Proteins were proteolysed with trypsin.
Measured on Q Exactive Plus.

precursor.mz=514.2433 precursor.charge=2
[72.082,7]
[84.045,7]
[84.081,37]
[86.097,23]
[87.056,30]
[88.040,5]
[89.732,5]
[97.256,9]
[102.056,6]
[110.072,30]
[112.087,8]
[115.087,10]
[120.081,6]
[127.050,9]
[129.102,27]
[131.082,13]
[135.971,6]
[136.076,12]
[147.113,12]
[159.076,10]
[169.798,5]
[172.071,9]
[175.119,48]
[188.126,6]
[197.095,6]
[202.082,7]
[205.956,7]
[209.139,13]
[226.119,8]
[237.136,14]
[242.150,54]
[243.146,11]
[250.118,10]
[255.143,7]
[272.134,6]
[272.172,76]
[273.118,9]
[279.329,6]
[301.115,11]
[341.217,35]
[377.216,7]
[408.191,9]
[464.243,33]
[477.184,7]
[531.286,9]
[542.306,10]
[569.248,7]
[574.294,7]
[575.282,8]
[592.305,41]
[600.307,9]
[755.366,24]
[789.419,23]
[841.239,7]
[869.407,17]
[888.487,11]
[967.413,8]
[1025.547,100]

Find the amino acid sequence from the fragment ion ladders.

A neutral mass of 1026.472 Da follows from the precursor at m/z 514.2433 with charge 2+.

For the y series, read from the C-terminus and start from water plus a proton (19.018):
y1 175.119: +156.101 = R
y3 377.216: +202.097 = possibly A + M, or T + T
y4 464.243: +87.027 = S
y5 592.305: +128.062 = Q
y6 755.366: +163.061 = Y
y7 869.407: +114.041 = N
Step from the final y ion to the whole peptide (MH+): 158.07 = possibly A + S, or G + T

From the N-terminus, the b series, with one proton (1.007) as its origin:
b2 159.076: +158.069 = possibly A + S, or G + T
b3 273.118: +114.042 = N

Result: (158.069 Da)NYQS(202.097 Da)R, incomplete where a mass is shown.

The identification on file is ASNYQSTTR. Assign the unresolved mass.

158.069 Da is AS, whose residues add up to 158.069.
202.097 Da is TT, whose residues add up to 202.095.
Total: 1026.473 Da calculated, 1026.472 Da from the precursor.

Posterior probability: 0.99
Labelled peaks: 175.12 is y(1) | 592.31 is y(5) | 464.24 is y(4) | 87.06 is N immonium | 755.37 is y(6) | 869.41 is y(7) | 131.08 is a(2) | 136.08 is Y immonium | 159.08 is b(2) | 273.12 is b(3) | 575.28 is y(5)-NH3 | 112.09 is R-NH3 immonium | 84.05 is Q-NH3 immonium | 574.29 is y(5)-H2O | 377.22 is y(3)